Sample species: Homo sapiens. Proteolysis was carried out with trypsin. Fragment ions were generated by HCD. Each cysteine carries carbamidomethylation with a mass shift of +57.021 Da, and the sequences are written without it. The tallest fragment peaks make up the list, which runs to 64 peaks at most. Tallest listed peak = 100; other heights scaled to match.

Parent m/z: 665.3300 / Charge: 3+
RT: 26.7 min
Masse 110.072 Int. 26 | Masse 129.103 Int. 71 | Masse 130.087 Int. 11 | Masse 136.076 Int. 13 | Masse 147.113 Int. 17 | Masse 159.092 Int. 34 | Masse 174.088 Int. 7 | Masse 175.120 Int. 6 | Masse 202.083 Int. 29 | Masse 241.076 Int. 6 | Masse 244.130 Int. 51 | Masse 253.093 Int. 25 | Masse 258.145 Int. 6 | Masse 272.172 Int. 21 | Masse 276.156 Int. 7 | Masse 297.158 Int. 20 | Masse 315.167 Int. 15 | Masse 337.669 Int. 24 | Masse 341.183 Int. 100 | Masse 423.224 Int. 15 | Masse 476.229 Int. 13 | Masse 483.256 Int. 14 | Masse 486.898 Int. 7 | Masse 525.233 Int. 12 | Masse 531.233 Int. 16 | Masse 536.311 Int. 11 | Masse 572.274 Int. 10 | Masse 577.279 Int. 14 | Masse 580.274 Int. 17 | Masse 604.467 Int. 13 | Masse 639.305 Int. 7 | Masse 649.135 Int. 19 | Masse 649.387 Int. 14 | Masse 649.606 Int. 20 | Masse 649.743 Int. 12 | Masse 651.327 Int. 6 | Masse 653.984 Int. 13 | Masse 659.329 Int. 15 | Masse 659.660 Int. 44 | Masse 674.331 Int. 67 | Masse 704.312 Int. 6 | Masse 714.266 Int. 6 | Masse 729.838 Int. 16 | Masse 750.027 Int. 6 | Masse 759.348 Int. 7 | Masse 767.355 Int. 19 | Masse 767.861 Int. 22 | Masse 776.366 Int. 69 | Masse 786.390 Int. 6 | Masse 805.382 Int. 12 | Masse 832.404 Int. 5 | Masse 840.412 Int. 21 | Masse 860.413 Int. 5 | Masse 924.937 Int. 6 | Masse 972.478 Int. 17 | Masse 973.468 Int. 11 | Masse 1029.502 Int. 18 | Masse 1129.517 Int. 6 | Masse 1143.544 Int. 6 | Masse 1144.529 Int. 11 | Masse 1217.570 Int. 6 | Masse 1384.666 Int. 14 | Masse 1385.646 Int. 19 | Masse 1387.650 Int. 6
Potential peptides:
1) NSIKPSSHNGPSHDIFEK (near certain, 99%)
Modifications: none
Chemical formula: C86H132N26O29
Monoisotopic mass: 1992.9654 Da
Error: +1.4 ppm
Cleavages seen: 10 of 17
Protein's organism: Homo sapiens
Observed mass: 1992.968 Da
Fragment annotation:
H immonium 110.07
y1-H2O 129.10
y1-NH3 130.09
y1 147.11
a2 174.09
b2 202.08
y2-H2O 258.15
y2 276.16
b3-H2O 297.16
b3 315.17
y3 423.22
y4 536.31
y10 2+ 572.27
prec-H2O 3+ 659.33
prec-NH3 3+ 659.66
b14 2+ 729.84
y14-H2O 2+ 767.36
y14-H2O 2+ isotope 767.86
y14 2+ 776.37
b15 2+ 786.39
y15 2+ 840.41
y8 972.48
y9 1029.50
y10 1143.54